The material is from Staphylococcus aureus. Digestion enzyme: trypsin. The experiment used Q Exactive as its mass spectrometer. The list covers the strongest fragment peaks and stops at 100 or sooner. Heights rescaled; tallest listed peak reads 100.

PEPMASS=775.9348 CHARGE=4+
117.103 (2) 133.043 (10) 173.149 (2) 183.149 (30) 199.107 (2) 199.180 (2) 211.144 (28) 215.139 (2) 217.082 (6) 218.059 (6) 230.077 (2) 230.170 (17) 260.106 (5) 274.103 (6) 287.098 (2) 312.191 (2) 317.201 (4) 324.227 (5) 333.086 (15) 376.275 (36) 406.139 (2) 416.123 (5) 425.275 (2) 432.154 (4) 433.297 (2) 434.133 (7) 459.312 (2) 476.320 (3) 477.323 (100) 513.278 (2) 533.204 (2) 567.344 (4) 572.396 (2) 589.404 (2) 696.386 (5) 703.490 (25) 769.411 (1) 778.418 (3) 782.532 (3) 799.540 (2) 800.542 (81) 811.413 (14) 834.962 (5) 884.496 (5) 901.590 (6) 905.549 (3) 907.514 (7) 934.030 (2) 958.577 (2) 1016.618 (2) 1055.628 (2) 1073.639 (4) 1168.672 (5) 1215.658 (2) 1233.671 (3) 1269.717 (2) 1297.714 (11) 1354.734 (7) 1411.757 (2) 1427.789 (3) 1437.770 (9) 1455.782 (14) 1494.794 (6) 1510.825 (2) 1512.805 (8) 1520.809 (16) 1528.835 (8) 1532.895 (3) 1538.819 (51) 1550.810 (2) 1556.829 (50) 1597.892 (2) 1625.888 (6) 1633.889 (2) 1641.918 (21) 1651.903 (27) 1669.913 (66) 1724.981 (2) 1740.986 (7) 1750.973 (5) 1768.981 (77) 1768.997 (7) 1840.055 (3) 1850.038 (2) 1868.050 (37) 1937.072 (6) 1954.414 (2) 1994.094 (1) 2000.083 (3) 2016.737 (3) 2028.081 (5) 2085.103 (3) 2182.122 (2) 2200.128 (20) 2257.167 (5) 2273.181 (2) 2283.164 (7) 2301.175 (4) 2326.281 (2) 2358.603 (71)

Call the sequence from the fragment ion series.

The precursor has m/z 775.9348 and charge 4+, which gives a neutral mass of 3099.710 Da.

y ions in order from the C-terminus, measured from water plus a proton (19.018):
y1 376.275: +357.257 = K(+229.16)
y2 477.323: +101.048 = T
y4 703.490: +226.167 = maybe L/I + L/I
y5 800.542: +97.052 = P
y6 901.590: +101.048 = T
y7 1016.618: +115.028 = D
y8 1073.639: +57.021 = G
y9 1233.671: +160.032 = C(+57.02)
From: last y ion; to: whole peptide (MH+); difference: 1867.05 = a gap (residues unknown)

b series | from N-terminus | start H+ (1.007):
b1 317.201: +316.194 = S with the terminal +229.16
b3 567.344: +250.143 = a mass that would fit H + L/I
b4 696.386: +129.042 = E
b5 811.413: +115.027 = D
b6 1168.672: +357.259 = K(+229.16)
b7 1297.714: +129.042 = E
b8 1354.734: +57.020 = G
b9 1455.782: +101.048 = T
b10 1556.829: +101.047 = T
b11 1669.913: +113.084 = L/I
b12 1768.981: +99.068 = V
b13 1868.050: +99.069 = V
b14 2028.081: +160.031 = C(+57.02)
b15 2085.103: +57.022 = G
b16 2200.128: +115.025 = D
b17 2301.175: +101.047 = T

So far the sequence reads [TMT6plex]-S[250.143]EDK[TMT6plex]EGTTLVVC[Carbamidomethyl]GDTP[226.167]TK[TMT6plex], with masses in place of the unread parts. Any L could be I.

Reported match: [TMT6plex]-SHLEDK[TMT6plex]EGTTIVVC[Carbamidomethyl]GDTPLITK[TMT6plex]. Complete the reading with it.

Gap 250.143 -> HL (250.143)
Gap 226.167 -> LI (226.168)
Total: 3099.709 Da calculated, 3099.710 Da from the precursor.

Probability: 0.99
Annotation: 477.323 -> y2, 800.542 -> y5, 1768.981 -> b12, 1669.913 -> b11, 1538.819 -> b10-H2O, 1556.829 -> b10, 1868.050 -> b13, 376.275 -> y1, 183.149 -> int. PL-CO, 211.144 -> int. PL, 1651.903 -> b11-H2O, 703.490 -> y4, 1641.918 -> a11, 2200.128 -> b16, 230.170 -> cleaved tag, 333.086 -> int. C[Carbamidomethyl]GD, 811.413 -> b5, 1455.782 -> b9, 1297.714 -> b7, 133.043 -> Imm-C(cam), 1437.770 -> b9-H2O, 1528.835 -> a10, 2283.164 -> b17-H2O, 1354.734 -> b8, 1740.986 -> a12, 434.133 -> int. C[Carbamidomethyl]GDT, 217.082 -> int. DT, 274.103 -> int. GDT, 901.590 -> y6, 218.059 -> int. C[Carbamidomethyl]G, 696.386 -> b4, 260.106 -> int. VC[Carbamidomethyl], 1750.973 -> b12-H2O, 324.227 -> int. PLI, 2028.081 -> b14, 1168.672 -> b6, 2301.175 -> b17, 567.344 -> b3, 432.154 -> int. VC[Carbamidomethyl]GD, 1073.639 -> y8, 317.201 -> b1, 2000.083 -> a14, 1427.789 -> a9, 1840.055 -> a13, 782.532 -> y5-H2O, 2085.103 -> b15, 1233.671 -> y9, 312.191 -> int. TPL, 572.396 -> y3-H2O, 459.312 -> y2-H2O, 425.275 -> int. TPLI, 1016.618 -> y7, 1215.658 -> y9-H2O, 2273.181 -> a17, 1850.038 -> b13-H2O, 1269.717 -> a7, 199.107 -> int. TP, 1055.628 -> y8-H2O, 2182.122 -> b16-H2O, 215.139 -> int. TI